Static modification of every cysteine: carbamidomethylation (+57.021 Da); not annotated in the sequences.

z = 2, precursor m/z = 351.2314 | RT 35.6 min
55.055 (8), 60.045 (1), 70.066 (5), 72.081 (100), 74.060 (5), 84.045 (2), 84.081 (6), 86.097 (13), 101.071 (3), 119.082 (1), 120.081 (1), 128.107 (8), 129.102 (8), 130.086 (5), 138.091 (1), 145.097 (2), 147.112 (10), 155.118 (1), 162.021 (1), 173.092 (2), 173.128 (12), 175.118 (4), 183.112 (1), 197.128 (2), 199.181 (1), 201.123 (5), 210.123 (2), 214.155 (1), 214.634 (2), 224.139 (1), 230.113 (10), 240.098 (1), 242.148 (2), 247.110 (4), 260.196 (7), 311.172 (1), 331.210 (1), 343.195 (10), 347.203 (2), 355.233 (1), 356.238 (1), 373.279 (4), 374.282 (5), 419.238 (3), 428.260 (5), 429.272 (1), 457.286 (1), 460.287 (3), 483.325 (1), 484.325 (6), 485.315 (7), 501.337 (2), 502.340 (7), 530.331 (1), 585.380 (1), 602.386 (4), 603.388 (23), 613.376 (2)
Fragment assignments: 147.112 y1 +K, 260.196 y2 +L, 343.195 b4, 129.102 y1-H2O, 130.086 y1-NH3, 197.128 b2-H2O, 74.060 a1, 242.148 int LGA, 72.081 imm(V), 84.081 imm(K-NH3), 86.097 imm(L/I)
Best hit: TLGAVLK (confidence 80%); alternatively something unlisted (confidence 20%)

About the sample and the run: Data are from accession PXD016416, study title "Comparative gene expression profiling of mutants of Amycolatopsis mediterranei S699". Sample organism: Amycolatopsis mediterranei S699. Proteins were digested with trypsin. The instrument in this experiment was Q Exactive.